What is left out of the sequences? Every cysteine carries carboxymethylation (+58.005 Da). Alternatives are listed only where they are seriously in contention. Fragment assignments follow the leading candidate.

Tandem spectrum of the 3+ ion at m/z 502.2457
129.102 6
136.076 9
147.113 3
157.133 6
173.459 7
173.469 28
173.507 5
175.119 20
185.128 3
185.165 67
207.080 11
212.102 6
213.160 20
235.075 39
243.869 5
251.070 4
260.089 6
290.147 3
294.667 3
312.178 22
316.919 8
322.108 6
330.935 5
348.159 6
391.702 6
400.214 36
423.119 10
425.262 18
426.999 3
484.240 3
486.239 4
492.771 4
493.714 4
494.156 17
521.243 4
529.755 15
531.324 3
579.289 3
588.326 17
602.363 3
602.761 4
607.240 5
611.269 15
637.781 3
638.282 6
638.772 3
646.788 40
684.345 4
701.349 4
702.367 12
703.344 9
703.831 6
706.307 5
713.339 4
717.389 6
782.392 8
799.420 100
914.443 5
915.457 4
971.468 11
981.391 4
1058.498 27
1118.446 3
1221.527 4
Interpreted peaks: y1 175.12 | y2 312.18 | y3 425.26 | y4 588.33 | y4++ 294.67 | y5 702.37 | y6 799.42 | y6++ 400.21 | y7 914.44 | y8 971.47 | y8++ 486.24 | y9 1058.50 | y9++ 529.76 | y10 1221.53 | y10++ 611.27 | y11++ 646.79 | b2 213.16 | b7 706.31 | y6-NH3 782.39 | y6-NH3++ 391.70 | y9-NH3++ 521.24 | y10-NH3++ 602.76 | y11-H2O++ 637.78 | a2 185.17 | int. LA-CO 157.13 | int. LA 185.13 | int. AM(+31.99)-CO 207.08 | int. PN 212.10 | int. AM(+31.99) 235.08 | int. M(+31.99)S 251.07 | int. SGD 260.09 | int. AM(+31.99)S 322.11 | int. LAM(+31.99) 348.16 | int. M(+31.99)SGD 423.12 | Imm-Y 136.08
Ranked matches:
#1 VLAM(+31.99)SGDPNYLHR	fairly high, 90%
Molecular formula: C64H101N19O21S
Calculated mass: 1503.7140 Da
Precursor error: +0.8 ppm
Matched intensity: 77%
Neutral mass: 1503.715 Da

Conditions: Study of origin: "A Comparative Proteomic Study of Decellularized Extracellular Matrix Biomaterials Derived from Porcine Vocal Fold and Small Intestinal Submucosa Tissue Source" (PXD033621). The sample was obtained from Sus scrofa. Sample conditions: material: small intestinal submucosa; treatment: decellularized (commercial). Cleavage enzyme: trypsin. Measured on Orbitrap Fusion.